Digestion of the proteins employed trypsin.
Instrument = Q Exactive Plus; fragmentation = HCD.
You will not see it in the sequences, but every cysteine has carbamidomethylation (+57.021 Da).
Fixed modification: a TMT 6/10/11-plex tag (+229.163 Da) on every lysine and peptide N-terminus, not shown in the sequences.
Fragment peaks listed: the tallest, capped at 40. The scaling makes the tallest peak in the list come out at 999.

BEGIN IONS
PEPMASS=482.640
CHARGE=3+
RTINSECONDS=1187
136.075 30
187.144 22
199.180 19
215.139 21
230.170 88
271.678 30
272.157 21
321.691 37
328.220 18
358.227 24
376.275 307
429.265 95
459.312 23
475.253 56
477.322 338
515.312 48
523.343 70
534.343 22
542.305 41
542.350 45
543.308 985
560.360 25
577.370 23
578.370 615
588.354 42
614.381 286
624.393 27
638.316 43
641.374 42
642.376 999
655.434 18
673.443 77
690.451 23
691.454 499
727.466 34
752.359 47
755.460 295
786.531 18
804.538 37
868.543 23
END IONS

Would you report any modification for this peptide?
No reportable modification.

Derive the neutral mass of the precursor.
Using (m/z − 1.00728) × 3, the mass is 1444.898 Da.

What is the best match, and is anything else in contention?
AGANVILTTK
Certainty: confident, 99%

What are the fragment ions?
LT-CO internal 187.144, LT internal 215.139, whole tag 230.170, ILT internal 328.220, b2 358.227, y1 376.275, b3 429.265, y2-H2O 459.312, y2 477.322, a4 515.312, b4 543.308, y3-H2O 560.360, y3 578.370, a5 614.381, b5 642.376, y4-H2O 673.443, y4 691.454, a6 727.466, b6 755.460, y5-H2O 786.531, y5 804.538, b7 868.543

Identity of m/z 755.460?
The peak at m/z 755.460 is assigned to b6, which represents the first 6 residues (AGANVI), charge 1+.